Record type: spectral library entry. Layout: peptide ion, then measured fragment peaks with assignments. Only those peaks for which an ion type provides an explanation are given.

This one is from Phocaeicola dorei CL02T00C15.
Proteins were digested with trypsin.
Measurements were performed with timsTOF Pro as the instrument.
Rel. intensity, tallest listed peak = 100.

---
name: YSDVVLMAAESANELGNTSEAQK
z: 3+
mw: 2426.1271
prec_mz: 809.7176
peakList:
  366.13: 43  # b3
  401.20: 9  # int(SDVV)
  437.20: 15  # a4
  465.20: 17  # b4
  474.24: 11  # y9 2+
  562.28: 13  # y5
  564.26: 27  # b5
  622.30: 9  # y12-H2O 2+
  631.30: 9  # y12 2+
  645.33: 12  # y6-H2O
  663.33: 33  # y6
  677.35: 34  # b6
  777.37: 22  # y7
  801.39: 24  # y16-H2O 2+
  817.38: 15  # y8-NH3
  834.39: 100  # y8
  867.38: 11  # y17-NH3 2+
  879.43: 21  # b8
  947.48: 41  # y9
  950.47: 10  # b9
  1190.57: 10  # y11
Match confidence: 99%

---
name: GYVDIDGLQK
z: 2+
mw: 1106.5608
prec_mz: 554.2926
peakList:
  427.27: 10  # y4-H2O
  435.19: 12  # b4
  445.28: 11  # y4
  543.28: 10  # y5-NH3
  545.29: 22  # precursor-H2O 2+
  560.30: 33  # y5
  663.31: 26  # b6
  673.39: 30  # y6
  788.41: 100  # y7
  887.49: 38  # y8
Match confidence: 99%

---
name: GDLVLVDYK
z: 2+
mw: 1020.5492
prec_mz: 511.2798
peakList:
  286.14: 7  # b3
  310.18: 10  # y2
  425.20: 13  # y3
  524.27: 23  # y4
  637.35: 100  # y5
  736.42: 69  # y6
Match confidence: 99%

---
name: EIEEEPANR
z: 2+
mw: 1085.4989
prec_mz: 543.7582
peakList:
  215.14: 8  # a2
  225.12: 2  # b2-H2O
  241.08: 7  # int(EE-H2O)
  243.13: 5  # b2
  259.09: 7  # int(EE)
  283.14: 1  # int(PAN)
  289.16: 3  # y2
  354.16: 11  # b3-H2O
  360.20: 8  # y3
  370.13: 5  # int(EEE-H2O)
  372.18: 3  # b3
  388.14: 8  # int(EEE)
  413.69: 5  # y7-H2O 2+
  422.70: 6  # y7 2+
  440.23: 7  # y4-NH3
  457.25: 100  # y4
  473.23: 2  # a4
  479.24: 2  # y8 2+
  483.21: 8  # b4-H2O
  501.22: 5  # b4
  568.29: 7  # y5-H2O
  569.26: 2  # y5-NH3
  586.29: 37  # y5
  612.25: 3  # b5-H2O
  630.26: 4  # b5
  697.33: 12  # y6-H2O
  715.34: 45  # y6
  826.37: 12  # y7-H2O
  844.38: 60  # y7
  957.46: 2  # y8
Match confidence: 99%

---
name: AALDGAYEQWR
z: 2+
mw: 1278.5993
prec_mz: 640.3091
peakList:
  229.12: 11  # int(LD)
  286.14: 9  # int(LDG)
  300.15: 9  # int(ALD)
  361.20: 16  # y2
  428.21: 18  # b5
  489.26: 21  # y3
  499.25: 19  # b6
  569.27: 36  # y9 2+
  618.30: 68  # y4
  631.31: 10  # precursor-H2O 2+
  781.36: 100  # y5
  852.40: 20  # y6
  909.42: 80  # y7
  1024.45: 79  # y8
  1137.52: 24  # y9
Match confidence: 99%